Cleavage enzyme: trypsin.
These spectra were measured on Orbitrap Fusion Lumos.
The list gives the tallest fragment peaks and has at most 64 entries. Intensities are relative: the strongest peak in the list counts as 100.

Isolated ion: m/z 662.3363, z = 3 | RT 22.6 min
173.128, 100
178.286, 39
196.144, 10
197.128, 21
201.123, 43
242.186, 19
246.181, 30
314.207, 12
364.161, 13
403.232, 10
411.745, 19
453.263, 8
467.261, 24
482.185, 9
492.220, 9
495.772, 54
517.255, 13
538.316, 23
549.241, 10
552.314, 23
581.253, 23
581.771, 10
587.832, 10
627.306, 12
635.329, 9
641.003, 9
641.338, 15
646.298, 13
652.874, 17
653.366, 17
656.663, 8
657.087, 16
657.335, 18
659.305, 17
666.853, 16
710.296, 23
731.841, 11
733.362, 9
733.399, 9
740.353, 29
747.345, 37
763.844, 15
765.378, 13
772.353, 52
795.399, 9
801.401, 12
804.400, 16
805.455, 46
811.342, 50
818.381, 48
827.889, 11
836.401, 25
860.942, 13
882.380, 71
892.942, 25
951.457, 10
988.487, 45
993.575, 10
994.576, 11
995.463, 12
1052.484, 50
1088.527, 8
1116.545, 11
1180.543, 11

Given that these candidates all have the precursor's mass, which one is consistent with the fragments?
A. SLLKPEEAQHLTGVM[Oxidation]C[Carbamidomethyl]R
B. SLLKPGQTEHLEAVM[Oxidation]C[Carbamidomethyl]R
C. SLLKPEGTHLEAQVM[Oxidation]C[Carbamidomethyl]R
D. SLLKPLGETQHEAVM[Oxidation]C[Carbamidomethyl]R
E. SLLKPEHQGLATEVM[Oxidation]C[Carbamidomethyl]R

E = SLLKPEHQGLATEVM[Oxidation]C[Carbamidomethyl]R.

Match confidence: near certain
Annotation: 482.19 (y3), 581.25 (y4), 710.30 (y5), 811.34 (y6), 882.38 (y7), 995.46 (y8), 1052.48 (y9), 1180.54 (y10), 659.31 (y11^2), 772.35 (y13^2), 836.40 (y14^2), 892.94 (y15^2), 201.12 (b2), 314.21 (b3), 805.46 (b7), 403.23 (b7^2), 467.26 (b8^2), 495.77 (b9^2), 552.31 (b10^2), 587.83 (b11^2), 517.26 (y4-CH4SO), 646.30 (y5-CH4SO), 747.35 (y6-CH4SO), 818.38 (y7-CH4SO), 988.49 (y9-CH4SO), 1116.55 (y10-CH4SO), 581.77 (y10-H2O^2), 627.31 (y11-CH4SO^2), 740.35 (y13-CH4SO^2), 763.84 (y13-NH3^2), 804.40 (y14-CH4SO^2), 827.89 (y14-NH3^2), 860.94 (y15-CH4SO^2), 173.13 (a2), 641.00 (parent-CH4SO^3), 656.66 (parent-NH3^3), 242.19 (int(LK)), 364.16 (int(PEH)), 492.22 (int(PEHQ)), 549.24 (int(PEHQG)), 641.34 (parent-CH4SO^3 13C)